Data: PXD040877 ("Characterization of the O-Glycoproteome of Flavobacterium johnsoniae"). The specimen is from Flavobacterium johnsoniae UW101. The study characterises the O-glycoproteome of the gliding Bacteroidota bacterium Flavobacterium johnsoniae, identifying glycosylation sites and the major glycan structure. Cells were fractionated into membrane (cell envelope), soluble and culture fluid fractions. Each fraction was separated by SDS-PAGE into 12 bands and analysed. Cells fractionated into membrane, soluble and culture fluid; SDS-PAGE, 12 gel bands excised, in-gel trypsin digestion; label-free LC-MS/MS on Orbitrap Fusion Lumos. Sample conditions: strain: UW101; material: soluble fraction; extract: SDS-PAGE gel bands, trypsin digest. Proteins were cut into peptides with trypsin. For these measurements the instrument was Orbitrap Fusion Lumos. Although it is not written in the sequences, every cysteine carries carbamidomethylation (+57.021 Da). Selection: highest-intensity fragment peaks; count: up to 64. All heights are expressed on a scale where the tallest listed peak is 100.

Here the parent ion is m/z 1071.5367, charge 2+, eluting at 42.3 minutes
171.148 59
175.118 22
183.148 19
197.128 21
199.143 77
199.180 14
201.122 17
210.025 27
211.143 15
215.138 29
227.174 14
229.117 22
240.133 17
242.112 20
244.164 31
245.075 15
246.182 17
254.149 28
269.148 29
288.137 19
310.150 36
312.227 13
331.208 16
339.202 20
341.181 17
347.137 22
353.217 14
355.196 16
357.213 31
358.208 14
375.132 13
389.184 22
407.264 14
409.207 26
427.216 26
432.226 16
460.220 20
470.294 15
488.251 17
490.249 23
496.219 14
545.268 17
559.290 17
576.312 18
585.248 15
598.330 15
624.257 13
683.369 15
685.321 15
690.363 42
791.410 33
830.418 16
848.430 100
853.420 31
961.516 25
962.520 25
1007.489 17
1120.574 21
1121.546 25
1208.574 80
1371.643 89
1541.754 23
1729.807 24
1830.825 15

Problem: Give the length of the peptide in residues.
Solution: Peptide length = 20 residues.

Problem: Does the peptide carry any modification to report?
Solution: Modifications to report: none.

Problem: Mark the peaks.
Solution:
- 246.18: y2 +VK
- 490.25: y4 +DE
- 690.36: y6 +SL
- 791.41: y7 +T
- 848.43: y8 +G
- 961.52: y9 +I
- 1121.55: y10 +C
- 1208.57: y11 +S
- 1371.64: y12 +Y
- 1541.75: y14 +GI
- 1729.81: y16 +GM
- 199.14: b2 +VV
- 312.23: b3 +I
- 470.29: b5 +TG
- 357.21: y3-H2O
- 830.42: y8-H2O
- 171.15: a2
- 197.13: internal-IT-H2O
- 201.12: internal-SL
- 215.14: internal-IT
- 229.12: internal-LD
- 245.08: internal-DE
- 347.14: internal-TGMG
- 962.52: y9 isotope

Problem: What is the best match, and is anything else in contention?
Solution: VVITGMGIYSCIGTSLDEVK
Probability correct: 0.99

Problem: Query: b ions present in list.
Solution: b2, b3 and b5.

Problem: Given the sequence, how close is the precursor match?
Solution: m/z calculated: 1071.5447. Resulting error: -7.5 ppm.

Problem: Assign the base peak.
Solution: m/z 848.430 corresponds to y8, i.e. the last 8 residues (GTSLDEVK), charge 1+.

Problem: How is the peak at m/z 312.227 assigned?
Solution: Assignment for m/z 312.227: b3, i.e. the first 3 residues (VVI), charge 1+.